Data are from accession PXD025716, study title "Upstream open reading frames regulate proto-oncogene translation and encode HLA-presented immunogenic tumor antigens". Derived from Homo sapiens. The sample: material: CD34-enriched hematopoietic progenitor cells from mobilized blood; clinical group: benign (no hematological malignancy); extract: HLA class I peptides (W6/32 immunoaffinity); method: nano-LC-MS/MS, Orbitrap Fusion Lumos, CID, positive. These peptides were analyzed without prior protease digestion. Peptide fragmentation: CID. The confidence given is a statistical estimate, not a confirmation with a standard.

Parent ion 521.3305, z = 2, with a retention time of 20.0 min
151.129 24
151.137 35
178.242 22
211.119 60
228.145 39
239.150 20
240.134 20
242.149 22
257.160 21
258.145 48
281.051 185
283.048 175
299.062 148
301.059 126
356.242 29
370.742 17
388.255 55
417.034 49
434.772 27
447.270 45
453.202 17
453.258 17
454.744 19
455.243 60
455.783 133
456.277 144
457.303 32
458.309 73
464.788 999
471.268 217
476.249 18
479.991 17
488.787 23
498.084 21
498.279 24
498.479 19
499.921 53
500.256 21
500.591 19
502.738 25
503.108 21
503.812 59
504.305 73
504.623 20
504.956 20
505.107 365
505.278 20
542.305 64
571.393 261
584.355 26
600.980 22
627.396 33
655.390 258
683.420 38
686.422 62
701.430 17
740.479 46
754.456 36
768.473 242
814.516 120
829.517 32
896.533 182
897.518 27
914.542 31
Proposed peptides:
1. ARKDIVARL (prob. 99%)
Modifications: none
Elemental formula: C45H84N16O12
Mass error: +0.9 ppm
Bonds covered: 7 of 8
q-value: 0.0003
From protein: Vigilin (HDLBP, Q00341)
Taxon: Homo sapiens
Neutral mass: 1040.646 Da
Order not fixed by the main ion series: A1-R2
Interpreted peaks:
  211.12 b2-NH3
  228.15 b2
  356.24 b3
  447.27 b8-NH3++
  453.26 b4-H2O
  455.78 b8++
  458.31 y4
  471.27 b4
  571.39 y5
  584.36 b5
  683.42 b6
  686.42 y6
  754.46 b7
  814.52 y7
Probably co-isolated: GRSQLILQK (2+, m/z 521.82): y3 388.26, b5 542.31, b6 655.39, b7 768.47, y7 829.52, b8 896.53